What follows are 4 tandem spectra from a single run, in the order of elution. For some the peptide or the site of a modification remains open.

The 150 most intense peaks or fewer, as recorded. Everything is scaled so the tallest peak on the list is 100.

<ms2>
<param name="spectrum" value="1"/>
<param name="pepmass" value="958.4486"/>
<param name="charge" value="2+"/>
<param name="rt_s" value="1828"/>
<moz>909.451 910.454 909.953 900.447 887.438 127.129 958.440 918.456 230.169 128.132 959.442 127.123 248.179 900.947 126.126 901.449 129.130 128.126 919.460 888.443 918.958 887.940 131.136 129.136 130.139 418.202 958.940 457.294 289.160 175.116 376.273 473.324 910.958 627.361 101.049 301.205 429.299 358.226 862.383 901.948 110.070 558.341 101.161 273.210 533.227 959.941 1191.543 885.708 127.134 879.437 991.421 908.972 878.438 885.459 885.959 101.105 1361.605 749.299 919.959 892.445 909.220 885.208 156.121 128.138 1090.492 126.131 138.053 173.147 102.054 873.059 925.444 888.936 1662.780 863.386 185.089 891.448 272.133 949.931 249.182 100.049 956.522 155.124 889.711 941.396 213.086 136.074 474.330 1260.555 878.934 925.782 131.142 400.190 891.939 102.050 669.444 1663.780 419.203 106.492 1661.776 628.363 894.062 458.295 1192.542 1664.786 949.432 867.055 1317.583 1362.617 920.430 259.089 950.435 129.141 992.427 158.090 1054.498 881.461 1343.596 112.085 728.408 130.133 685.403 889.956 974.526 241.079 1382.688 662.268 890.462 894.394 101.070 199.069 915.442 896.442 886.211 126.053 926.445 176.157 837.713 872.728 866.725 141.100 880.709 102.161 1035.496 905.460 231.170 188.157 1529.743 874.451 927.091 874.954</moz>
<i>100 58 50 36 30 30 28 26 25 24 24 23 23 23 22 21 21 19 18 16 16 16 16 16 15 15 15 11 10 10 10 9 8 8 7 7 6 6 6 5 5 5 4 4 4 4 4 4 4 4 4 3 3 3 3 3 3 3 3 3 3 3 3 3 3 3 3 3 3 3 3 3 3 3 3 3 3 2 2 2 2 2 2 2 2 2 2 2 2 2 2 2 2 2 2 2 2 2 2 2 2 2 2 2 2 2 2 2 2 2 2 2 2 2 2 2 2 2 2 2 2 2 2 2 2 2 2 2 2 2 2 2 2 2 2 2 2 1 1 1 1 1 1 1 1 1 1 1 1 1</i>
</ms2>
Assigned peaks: 102.054 [Imm-E] | 112.085 [Imm-R-NH3] | 126.126 [reporter] | 126.131 [reporter] | 127.123 [reporter] | 127.129 [reporter] | 127.134 [reporter] | 128.126 [reporter] | 128.132 [reporter] | 128.138 [reporter] | 129.130 [reporter] | 129.136 [reporter] | 129.141 [reporter] | 130.133 [reporter] | 130.139 [reporter] | 131.136 [reporter] | 131.142 [reporter] | 158.090 [y1-NH3] | 175.116 [y1] | 230.169 [cleaved tag] | 231.170 [cleaved tag 13C] | 272.133 [y2-NH3] | 273.210 [a1] | 289.160 [y2] | 301.205 [b1] | 358.226 [b2] | 400.190 [y3-H2O] | 418.202 [y3] | 419.203 [y3 13C] | 429.299 [a3] | 457.294 [b3] | 458.295 [b3 13C] | 533.227 [y4] | 558.341 [b4] | 627.361 [b5-H3PO4] | 628.363 [b5-H3PO4 13C] | 662.268 [y5] | 728.408 [b6-H3PO4] | 749.299 [y6] | 862.383 [y7] | 863.386 [y7 13C] | 909.451 [precursor-H3PO4^2+] | 909.953 [precursor-H3PO4^2+ 13C] | 910.454 [precursor-H3PO4^2+ 13C2] | 910.958 [precursor-H3PO4^2+ 13C3] | 925.444 [b7] | 926.445 [b7 13C] | 949.432 [precursor-H2O^2+] | 949.931 [precursor-NH3^2+] | 950.435 [precursor-NH3^2+ 13C] | 956.522 [b8-H3PO4] | 958.440 [precursor^2+] | 958.940 [precursor^2+ 13C] | 959.442 [precursor^2+ 13C2] | 959.941 [precursor^2+ 13C3] | 991.421 [y8] | 992.427 [y8 13C] | 1054.498 [b8] | 1090.492 [y9] | 1191.543 [y10] | 1192.542 [y10 13C] | 1260.555 [y11-H3PO4] | 1361.605 [y12-H3PO4] | 1362.617 [y12-H3PO4 13C] | 1529.743 [b13-H3PO4]
Peptide matches: {"[+229.1629]-AGVTS[+79.9663]TVELSEDENR": "secure"}
Chemical formula: C72[13C]4H128N20[15N]O34P
Protein: 10-formyltetrahydrofolate dehydrogenase (aldh1l1, E3NZ06)
Order not shown by the fragments: none

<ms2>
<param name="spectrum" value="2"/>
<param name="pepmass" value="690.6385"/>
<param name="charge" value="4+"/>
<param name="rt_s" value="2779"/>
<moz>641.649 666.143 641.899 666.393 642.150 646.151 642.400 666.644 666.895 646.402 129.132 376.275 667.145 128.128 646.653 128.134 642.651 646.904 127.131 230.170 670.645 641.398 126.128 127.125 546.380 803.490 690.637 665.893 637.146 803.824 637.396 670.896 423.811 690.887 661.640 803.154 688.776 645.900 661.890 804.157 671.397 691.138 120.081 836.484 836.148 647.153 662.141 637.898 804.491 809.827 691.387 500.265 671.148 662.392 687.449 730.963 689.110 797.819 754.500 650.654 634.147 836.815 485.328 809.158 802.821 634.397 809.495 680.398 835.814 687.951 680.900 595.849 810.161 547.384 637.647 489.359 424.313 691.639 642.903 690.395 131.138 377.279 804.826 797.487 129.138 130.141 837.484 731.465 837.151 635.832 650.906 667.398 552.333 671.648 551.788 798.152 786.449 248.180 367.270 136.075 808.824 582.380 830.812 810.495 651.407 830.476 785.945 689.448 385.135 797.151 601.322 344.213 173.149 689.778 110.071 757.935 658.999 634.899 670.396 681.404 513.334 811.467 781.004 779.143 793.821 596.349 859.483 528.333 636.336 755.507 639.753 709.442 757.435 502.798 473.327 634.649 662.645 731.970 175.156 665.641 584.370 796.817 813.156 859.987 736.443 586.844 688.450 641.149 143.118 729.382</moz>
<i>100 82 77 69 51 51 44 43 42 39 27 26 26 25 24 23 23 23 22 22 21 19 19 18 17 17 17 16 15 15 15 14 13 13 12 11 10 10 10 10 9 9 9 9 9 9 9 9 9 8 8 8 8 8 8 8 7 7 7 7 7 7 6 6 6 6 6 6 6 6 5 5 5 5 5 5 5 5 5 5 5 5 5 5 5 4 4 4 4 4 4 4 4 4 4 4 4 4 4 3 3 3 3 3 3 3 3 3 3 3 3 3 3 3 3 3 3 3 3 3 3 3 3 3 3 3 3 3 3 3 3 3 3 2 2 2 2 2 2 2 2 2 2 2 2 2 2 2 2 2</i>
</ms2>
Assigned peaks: 120.081 [Imm-F] | 126.128 [reporter] | 127.125 [reporter] | 127.131 [reporter] | 128.128 [reporter] | 128.134 [reporter] | 129.132 [reporter] | 129.138 [reporter] | 130.141 [reporter] | 131.138 [reporter] | 230.170 [cleaved tag] | 344.213 [b1] | 367.270 [y2^2+] | 376.275 [y1] | 377.279 [y1 13C] | 423.811 [y3^2+] | 424.313 [y3^2+ 13C] | 500.265 [b3-H3PO4] | 502.798 [b5-H3PO4^2+] | 551.788 [b5^2+] | 552.333 [b6-H3PO4^2+] | 582.380 [y6-H3PO4^2+] | 595.849 [b7-H3PO4^2+] | 596.349 [b7-H3PO4^2+ 13C] | 601.322 [b6^2+] | 635.832 [b7-H2O^2+] | 636.336 [b7-H2O^2+ 13C] | 666.143 [precursor-H3PO4^4+] | 666.393 [precursor-H3PO4^4+ 13C] | 666.644 [precursor-H3PO4^4+ 13C2] | 666.895 [precursor-H3PO4^4+ 13C3] | 687.449 [y8-H3PO4^2+] | 687.951 [y8-H3PO4^2+ 13C] | 688.450 [y8-H3PO4^2+ 13C2] | 690.637 [precursor^4+] | 690.887 [precursor^4+ 13C] | 691.138 [precursor^4+ 13C2] | 691.387 [precursor^4+ 13C3] | 730.963 [y9-H3PO4^2+] | 731.465 [y9-H3PO4^2+ 13C] | 731.970 [y9-H3PO4^2+ 13C2] | 736.443 [y8^2+]
Peptide matches: {"[+229.1629]-NS[+79.9663]SFK[+229.1629]VSPLTFS[+79.9663]IK[+229.1629]K[+229.1629]": "uncertain", "[+229.1629]-NSS[+79.9663]FK[+229.1629]VSPLTFS[+79.9663]IK[+229.1629]K[+229.1629]": "outside chance", "[+229.1629]-NS[+79.9663]SFK[+229.1629]VSPLT[+79.9663]FSIK[+229.1629]K[+229.1629]": "outside chance"}
The peaks do not settle the modification site.
Protein: Caveolae-associated protein 2b (cavin2b, F1R665)

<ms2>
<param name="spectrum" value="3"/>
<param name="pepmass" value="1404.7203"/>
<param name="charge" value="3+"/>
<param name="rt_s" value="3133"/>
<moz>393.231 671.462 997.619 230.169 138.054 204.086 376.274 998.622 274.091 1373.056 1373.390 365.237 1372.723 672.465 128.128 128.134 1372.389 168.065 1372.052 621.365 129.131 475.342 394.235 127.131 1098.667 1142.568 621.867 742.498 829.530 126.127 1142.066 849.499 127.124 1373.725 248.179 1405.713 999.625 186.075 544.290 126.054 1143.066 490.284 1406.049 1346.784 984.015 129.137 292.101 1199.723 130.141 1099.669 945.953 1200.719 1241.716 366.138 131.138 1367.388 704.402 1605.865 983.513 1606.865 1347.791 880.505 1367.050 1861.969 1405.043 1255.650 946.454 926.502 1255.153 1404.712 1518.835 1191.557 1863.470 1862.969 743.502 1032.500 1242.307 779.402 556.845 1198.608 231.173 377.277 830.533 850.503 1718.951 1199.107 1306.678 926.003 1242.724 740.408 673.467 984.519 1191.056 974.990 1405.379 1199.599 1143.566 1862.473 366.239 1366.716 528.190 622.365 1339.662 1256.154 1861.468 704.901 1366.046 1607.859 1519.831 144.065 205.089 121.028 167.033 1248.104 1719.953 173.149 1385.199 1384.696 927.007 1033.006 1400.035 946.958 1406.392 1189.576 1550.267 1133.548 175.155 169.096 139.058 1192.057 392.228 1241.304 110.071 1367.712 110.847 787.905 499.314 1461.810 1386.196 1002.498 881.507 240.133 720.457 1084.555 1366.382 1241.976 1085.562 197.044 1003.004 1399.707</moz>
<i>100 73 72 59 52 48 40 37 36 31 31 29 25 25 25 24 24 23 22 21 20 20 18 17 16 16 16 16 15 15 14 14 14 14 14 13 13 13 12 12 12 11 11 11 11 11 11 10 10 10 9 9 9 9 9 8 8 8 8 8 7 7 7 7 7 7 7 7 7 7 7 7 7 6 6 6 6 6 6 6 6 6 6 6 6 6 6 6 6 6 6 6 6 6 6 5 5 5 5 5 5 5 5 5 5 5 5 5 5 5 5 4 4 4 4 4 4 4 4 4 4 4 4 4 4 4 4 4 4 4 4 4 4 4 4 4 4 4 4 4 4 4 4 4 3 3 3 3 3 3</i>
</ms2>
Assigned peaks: 126.127 [reporter] | 127.124 [reporter] | 127.131 [reporter] | 128.128 [reporter] | 128.134 [reporter] | 129.131 [reporter] | 129.137 [reporter] | 130.141 [reporter] | 131.138 [reporter] | 169.096 [int(PA)] | 230.169 [cleaved tag] | 231.173 [cleaved tag 13C] | 365.237 [a1] | 366.239 [a1 13C] | 376.274 [y1] | 377.277 [y1 13C] | 393.231 [b1] | 394.235 [b1 13C] | 475.342 [y2] | 490.284 [b2] | 499.314 [y8^2+] | 556.845 [b6^2+] | 621.365 [b7^2+] | 621.867 [b7^2+ 13C] | 622.365 [b7^2+ 13C2] | 671.462 [y4] | 672.465 [y4 13C] | 673.467 [y4 13C2] | 704.402 [b9-H3PO4^2+] | 704.901 [b9-H3PO4^2+ 13C] | 720.457 [int(PPPAK[+229.1629])] | 742.498 [y5] | 743.502 [y5 13C] | 829.530 [y6] | 830.533 [y6 13C] | 849.499 [int(PPPAK[+229.1629]E)] | 850.503 [int(PPPAK[+229.1629]E) 13C] | 926.003 [b13-H3PO4^2+] | 926.502 [b13-H3PO4^2+ 13C] | 927.007 [b13-H3PO4^2+ 13C2] | 974.990 [b13^2+] | 983.513 [b14-H3PO4^2+] | 984.015 [b14-H3PO4^2+ 13C] | 984.519 [b14-H3PO4^2+ 13C2] | 997.619 [y8] | 998.622 [y8 13C] | 999.625 [y8 13C2] | 1032.500 [b14^2+] | 1033.006 [b14^2+ 13C] | 1084.555 [b16-H3PO4^2+] | 1098.667 [y9] | 1099.669 [y9 13C] | 1133.548 [b16^2+] | 1142.066 [b17-H3PO4^2+] | 1142.568 [b17-H3PO4^2+ 13C] | 1143.066 [b17-H3PO4^2+ 13C2] | 1143.566 [b17-H3PO4^2+ 13C3] | 1191.056 [b17^2+] | 1191.557 [b17^2+ 13C] | 1192.057 [b17^2+ 13C2] | 1198.608 [b18-H3PO4^2+] | 1199.107 [b18-H3PO4^2+ 13C] | 1199.599 [b18-H3PO4^2+ 13C2] | 1199.723 [y10] | 1200.719 [y10 13C] | 1241.716 [b7] | 1242.724 [b7 13C] | 1255.153 [b19-H3PO4^2+] | 1255.650 [b19-H3PO4^2+ 13C] | 1256.154 [b19-H3PO4^2+ 13C2] | 1346.784 [y11] | 1347.791 [y11 13C] | 1372.052 [precursor-H3PO4^3+] | 1372.389 [precursor-H3PO4^3+ 13C] | 1372.723 [precursor-H3PO4^3+ 13C2] | 1373.056 [precursor-H3PO4^3+ 13C3] | 1384.696 [b22-H3PO4^2+] | 1385.199 [b22-H3PO4^2+ 13C] | 1404.712 [precursor^3+] | 1405.043 [precursor^3+ 13C] | 1405.379 [precursor^3+ 13C2] | 1405.713 [precursor^3+ 13C3] | 1461.810 [y12] | 1518.835 [y13] | 1519.831 [y13 13C] | 1605.865 [y14] | 1606.865 [y14 13C] | 1607.859 [y14 13C2] | 1718.951 [y15] | 1719.953 [y15 13C] | 1861.468 [y32-H3PO4^2+] | 1861.969 [y32-H3PO4^2+ 13C] | 1862.473 [y32-H3PO4^2+ 13C2] | 1862.969 [y32-H3PO4^2+ 13C3]
Peptide matches: {"[+229.1629]-YPPPAK[+229.1629]EPS[+79.9663]LNTDDAMDILSGDFTTPASAPVVK[+229.1629]": "secure"}
Chemical formula: C177[13C]12H299N39[15N]3O61PS
Protein: Calpastatin (cast, A0A8M3ALB2)
Order not shown by the fragments: P3-K6, P8-D13, A15-M16, P26-A27, P30-V31

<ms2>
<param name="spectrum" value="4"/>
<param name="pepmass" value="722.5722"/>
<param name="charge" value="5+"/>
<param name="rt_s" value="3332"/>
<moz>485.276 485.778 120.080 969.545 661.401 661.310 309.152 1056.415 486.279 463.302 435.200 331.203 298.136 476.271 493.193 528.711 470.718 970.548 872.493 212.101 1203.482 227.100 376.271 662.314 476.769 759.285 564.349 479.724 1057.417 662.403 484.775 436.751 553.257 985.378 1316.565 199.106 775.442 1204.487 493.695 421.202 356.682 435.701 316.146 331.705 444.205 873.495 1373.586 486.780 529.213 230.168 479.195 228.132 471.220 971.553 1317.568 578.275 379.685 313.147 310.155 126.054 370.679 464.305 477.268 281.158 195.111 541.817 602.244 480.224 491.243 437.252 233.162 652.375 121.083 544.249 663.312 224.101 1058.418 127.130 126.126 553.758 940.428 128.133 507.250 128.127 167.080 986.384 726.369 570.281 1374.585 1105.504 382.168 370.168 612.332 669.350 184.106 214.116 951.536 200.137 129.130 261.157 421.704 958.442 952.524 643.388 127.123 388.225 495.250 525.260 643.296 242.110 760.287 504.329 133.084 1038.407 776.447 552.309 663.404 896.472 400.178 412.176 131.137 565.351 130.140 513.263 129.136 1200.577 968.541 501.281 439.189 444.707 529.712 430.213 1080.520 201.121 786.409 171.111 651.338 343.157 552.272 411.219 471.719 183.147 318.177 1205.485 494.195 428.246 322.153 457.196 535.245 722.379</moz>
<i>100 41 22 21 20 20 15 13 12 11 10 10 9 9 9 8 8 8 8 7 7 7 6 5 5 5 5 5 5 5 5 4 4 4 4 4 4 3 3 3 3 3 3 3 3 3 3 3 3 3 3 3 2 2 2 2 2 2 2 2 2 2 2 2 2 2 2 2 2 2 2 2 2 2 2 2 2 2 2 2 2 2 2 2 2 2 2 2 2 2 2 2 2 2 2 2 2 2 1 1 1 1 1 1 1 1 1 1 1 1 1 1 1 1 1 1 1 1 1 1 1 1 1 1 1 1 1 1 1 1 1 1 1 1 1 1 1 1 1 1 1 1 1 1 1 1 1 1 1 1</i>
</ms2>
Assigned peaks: 120.080 [Imm-F] | 121.083 [Imm-F 13C] | 126.126 [reporter] | 127.123 [reporter] | 127.130 [reporter] | 128.127 [reporter] | 128.133 [reporter] | 129.130 [reporter] | 129.136 [reporter] | 130.140 [reporter] | 131.137 [reporter] | 171.111 [int(LG)] | 184.106 [int(PN-CO)] | 195.111 [int(PP)] | 199.106 [int(PT)] | 200.137 [int(NL-CO)] | 201.121 [int(SL)] | 212.101 [int(PN)] | 214.116 [int(VN)] | 224.101 [int(GPS-H2O)] | 227.100 [int(PE)] | 228.132 [int(NL)] | 230.168 [cleaved tag] | 233.162 [int(FL-CO)] | 242.110 [int(GPS)] | 261.157 [int(FL)] | 298.136 [int(PEA)] | 309.152 [int(PPN)] | 310.155 [int(PPN) 13C] | 313.147 [int(NPT)] | 316.146 [int(LDS)] | 318.177 [int(FLG)] | 331.203 [y4^2+] | 331.705 [y4^2+ 13C] | 343.157 [int(NLD)] | 376.271 [y1] | 388.225 [y5^2+] | 400.178 [int(NPTS)] | 436.751 [y6^2+] | 437.252 [y6^2+ 13C] | 463.302 [y2] | 464.305 [y2 13C] | 476.271 [y7-H2O^2+] | 476.769 [y7-H2O^2+ 13C] | 477.268 [y7-H2O^2+ 13C2] | 485.276 [y7^2+] | 485.778 [y7^2+ 13C] | 486.279 [y7^2+ 13C2] | 486.780 [y7^2+ 13C3] | 491.243 [b2] | 507.250 [int(PPNPT)] | 513.263 [int(PSGASL)] | 541.817 [y8^2+] | 564.349 [y3] | 565.351 [y3 13C] | 578.275 [b3] | 643.388 [y4-H2O] | 661.310 [b4-H3PO4] | 661.401 [y4] | 662.314 [b4-H3PO4 13C] | 662.403 [y4 13C] | 663.312 [b4-H3PO4 13C2] | 663.404 [y4 13C2] | 759.285 [b4] | 760.287 [b4 13C] | 775.442 [y5] | 776.447 [y5 13C] | 872.493 [y6] | 873.495 [y6 13C] | 951.536 [y7-H2O] | 952.524 [y7-NH3] | 958.442 [b7-H3PO4] | 969.545 [y7] | 970.548 [y7 13C] | 971.553 [y7 13C2] | 985.378 [b6] | 986.384 [b6 13C] | 1038.407 [b7-H2O] | 1056.415 [b7] | 1057.417 [b7 13C] | 1058.418 [b7 13C2] | 1105.504 [b8-H3PO4] | 1203.482 [b8] | 1204.487 [b8 13C] | 1205.485 [b8 13C2] | 1316.565 [b9] | 1317.568 [b9 13C] | 1373.586 [b10] | 1374.585 [b10 13C]
Peptide matches: {"[+229.1629]-TC[+57.0215]ST[+79.9663]PEAFLGPSGASLVNLDSLIPPNPTSK[+229.1629]": "probable"}
Chemical formula: C150[13C]8H257N36[15N]2O53PS
Protein: Epsin-3 isoform X1 (epn3a, A0AC58J3P7)
Order not shown by the fragments: T1-C2, P5-E6, P11-L22

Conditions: The material is from Danio rerio. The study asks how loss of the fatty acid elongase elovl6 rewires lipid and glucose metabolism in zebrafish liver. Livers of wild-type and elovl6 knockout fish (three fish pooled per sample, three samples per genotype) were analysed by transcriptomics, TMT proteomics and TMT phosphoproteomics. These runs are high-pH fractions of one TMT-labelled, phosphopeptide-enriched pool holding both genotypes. Experimental condition: material: liver; extract: IMAC phosphopeptide enrichment; tmt mix: wild type and elovl6 knockout livers. The protein sample was treated with trypsin for digestion. MS2 spectra: HCD, acquired on Q Exactive Plus.